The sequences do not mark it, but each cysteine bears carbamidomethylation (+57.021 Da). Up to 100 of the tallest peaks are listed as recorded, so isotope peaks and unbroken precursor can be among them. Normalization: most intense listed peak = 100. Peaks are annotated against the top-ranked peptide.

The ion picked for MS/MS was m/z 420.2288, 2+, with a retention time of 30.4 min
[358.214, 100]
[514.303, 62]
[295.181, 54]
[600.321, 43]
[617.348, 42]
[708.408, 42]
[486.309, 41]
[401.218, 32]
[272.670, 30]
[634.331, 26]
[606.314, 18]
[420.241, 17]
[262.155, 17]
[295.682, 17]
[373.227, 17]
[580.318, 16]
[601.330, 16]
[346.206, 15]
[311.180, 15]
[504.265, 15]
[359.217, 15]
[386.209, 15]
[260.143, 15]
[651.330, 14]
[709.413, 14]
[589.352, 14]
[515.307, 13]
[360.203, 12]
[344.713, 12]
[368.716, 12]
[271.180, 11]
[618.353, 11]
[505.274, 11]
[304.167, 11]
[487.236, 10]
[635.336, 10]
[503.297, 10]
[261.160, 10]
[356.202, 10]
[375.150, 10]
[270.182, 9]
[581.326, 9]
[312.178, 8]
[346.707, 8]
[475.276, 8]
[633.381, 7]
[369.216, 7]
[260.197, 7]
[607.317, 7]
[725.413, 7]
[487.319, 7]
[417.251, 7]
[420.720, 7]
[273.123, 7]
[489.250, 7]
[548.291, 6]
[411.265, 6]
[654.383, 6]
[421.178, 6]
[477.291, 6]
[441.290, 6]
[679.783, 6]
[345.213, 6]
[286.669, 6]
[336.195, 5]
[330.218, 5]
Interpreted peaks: b2 = 260.14; y3 = 336.20; int(PFI) = 358.21; int(PFI) M+1 = 359.22; int(KPF) = 373.23; int(KPFI) = 486.31; b4-NH3 = 487.24; b4 = 504.27; y5 = 580.32; y5 M+1 = 581.33; a5 = 589.35; b5-NH3 = 600.32; b5-NH3 M+1 = 601.33; b5 = 617.35; b5 M+1 = 618.35; y6 = 708.41; y6 M+1 = 709.41
Suggested sequence: MKPFIFG 0.95
Modified residues: none
Formula: C42H62N8O8S
Precursor error: +2.3 ppm
Intensity explained: 40%
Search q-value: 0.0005
From protein: Small ribosomal subunit protein uS2 (rpsB, Q1D1H9)
Position in protein: 30-36
Taxon: Myxococcus xanthus
Neutral mass: 838.443 Da
Termini: one end was not made by the enzyme
Residues the ladder does not order: P3-F4, F6-G7

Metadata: Source species: Myxococcus xanthus DK 1622. Proteins were proteolysed with trypsin. The measurements used Orbitrap Exploris 480 as the mass spectrometer and HCD for fragmentation.